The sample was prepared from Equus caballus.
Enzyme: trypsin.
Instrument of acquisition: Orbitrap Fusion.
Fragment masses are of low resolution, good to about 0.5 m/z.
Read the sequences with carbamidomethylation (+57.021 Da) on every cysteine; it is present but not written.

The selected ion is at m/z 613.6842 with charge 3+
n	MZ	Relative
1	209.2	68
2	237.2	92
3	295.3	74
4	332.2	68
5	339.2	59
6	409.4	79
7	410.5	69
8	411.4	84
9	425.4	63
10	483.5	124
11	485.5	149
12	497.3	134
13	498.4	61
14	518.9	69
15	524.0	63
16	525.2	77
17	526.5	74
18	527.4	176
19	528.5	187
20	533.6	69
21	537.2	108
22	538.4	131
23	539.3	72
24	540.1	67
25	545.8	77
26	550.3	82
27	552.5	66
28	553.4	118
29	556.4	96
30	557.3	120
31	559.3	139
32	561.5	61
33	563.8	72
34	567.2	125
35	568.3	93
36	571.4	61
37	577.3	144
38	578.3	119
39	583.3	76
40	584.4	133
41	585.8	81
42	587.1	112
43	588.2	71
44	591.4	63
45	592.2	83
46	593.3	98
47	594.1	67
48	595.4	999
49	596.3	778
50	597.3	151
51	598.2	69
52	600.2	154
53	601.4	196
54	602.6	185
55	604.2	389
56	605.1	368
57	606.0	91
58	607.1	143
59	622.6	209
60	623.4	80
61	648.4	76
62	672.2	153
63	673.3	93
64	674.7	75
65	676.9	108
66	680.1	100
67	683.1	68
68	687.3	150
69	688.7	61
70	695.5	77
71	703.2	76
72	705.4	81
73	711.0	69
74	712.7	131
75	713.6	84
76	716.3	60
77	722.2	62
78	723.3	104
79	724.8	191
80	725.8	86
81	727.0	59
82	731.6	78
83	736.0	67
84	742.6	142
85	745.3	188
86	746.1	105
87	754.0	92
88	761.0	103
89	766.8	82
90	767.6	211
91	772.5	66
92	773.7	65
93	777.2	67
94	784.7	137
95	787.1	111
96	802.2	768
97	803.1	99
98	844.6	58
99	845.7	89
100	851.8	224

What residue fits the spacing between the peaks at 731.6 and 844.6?
Observed 113.0, residue mass 113.1, matched to leucine or isoleucine (L/I).

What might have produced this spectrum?
HVIFVPAGSSLEDVLKK
Est. probability: 99%

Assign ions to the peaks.
209.2 a2; 237.2 b2; 332.2 b3-H2O; 411.4 b8²⁺; 497.3 b4; 538.4 y10²⁺; 622.6 y12²⁺; 672.2 y13²⁺; 676.9 b13²⁺; 731.6 y6; 802.2 y15²⁺; 844.6 y7; 851.8 y16²⁺

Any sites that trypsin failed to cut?
Count: 1. Location: after K16.

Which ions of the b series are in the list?
b2, b4, b8 and b13.

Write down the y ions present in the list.
y6, y7, y10, y12, y13, y15 and y16.

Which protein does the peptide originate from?
Transcobalamin-2 (TCN2, A0A9L0TR27), residues 557 to 573.